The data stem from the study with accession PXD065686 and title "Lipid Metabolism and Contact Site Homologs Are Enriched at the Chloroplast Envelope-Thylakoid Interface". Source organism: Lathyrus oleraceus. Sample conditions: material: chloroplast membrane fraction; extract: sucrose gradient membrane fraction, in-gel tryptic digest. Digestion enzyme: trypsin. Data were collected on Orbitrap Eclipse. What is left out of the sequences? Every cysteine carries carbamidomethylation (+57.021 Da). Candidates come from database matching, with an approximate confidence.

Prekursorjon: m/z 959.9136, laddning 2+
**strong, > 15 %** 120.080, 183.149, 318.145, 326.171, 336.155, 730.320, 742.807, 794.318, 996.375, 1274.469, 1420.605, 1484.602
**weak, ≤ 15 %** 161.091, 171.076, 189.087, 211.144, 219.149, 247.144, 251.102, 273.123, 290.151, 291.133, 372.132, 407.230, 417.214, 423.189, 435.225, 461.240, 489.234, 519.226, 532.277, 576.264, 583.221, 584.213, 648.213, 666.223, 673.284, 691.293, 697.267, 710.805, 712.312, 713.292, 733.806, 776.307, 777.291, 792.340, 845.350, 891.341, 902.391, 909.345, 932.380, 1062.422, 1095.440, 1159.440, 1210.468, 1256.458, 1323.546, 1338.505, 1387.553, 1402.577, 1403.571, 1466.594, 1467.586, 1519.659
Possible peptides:
#1 STFVPIDYSDPNCM(ox)EK | 99%
Modified residues: oxidation on M14
Theoretical neutral mass: 1917.8125 Da
Intensity explained: 95%
Bond coverage: 12 of 15
Measured neutral mass: 1917.813 Da
Order not fixed by the main ion series: S1-T2, M14-K16
Peak identities:
* 318.145 = b3-H2O
* 794.318 = y6
* 1484.602 = y12
* 1420.605 = y12-CH4SO
* 120.080 = F immonium
* 730.320 = y6-CH4SO
* 1274.469 = y10
* 336.155 = b3
* 183.149 = int. PI-CO
* 742.807 = y12++
* 326.171 = int. PID
* 996.375 = y8
* 1159.440 = y9
* 1210.468 = y10-CH4SO
* 691.293 = int. PIDYSD
* 219.149 = int. FV-CO
* 909.345 = y7
* 1095.440 = y9-CH4SO
* 407.230 = a4
* 435.225 = b4
* 932.380 = y8-CH4SO
* 211.144 = int. PI
* 171.076 = b2-H2O
* 1387.553 = y11
* 583.221 = y4
* 845.350 = y7-CH4SO
* 1323.546 = y11-CH4SO
* 710.805 = y12-CH4SO++
* 189.087 = b2
* 777.291 = y6-NH3
* 489.234 = int. PIDY
* 776.307 = y6-H2O
* 648.213 = int. PNCM(ox)E
* 423.189 = y3
* 576.264 = int. PIDYS
* 519.226 = y4-CH4SO
* 792.340 = y13++
* 1467.586 = y12-NH3
* 697.267 = y5
* 247.144 = int. FV
* 1466.594 = y12-H2O
* 417.214 = b4-H2O
* 733.806 = y12-H2O++
* 891.341 = y7-H2O
* 251.102 = int. YS
* 1256.458 = y10-H2O
* 372.132 = int. PNC
* 161.091 = a2
* 532.277 = b5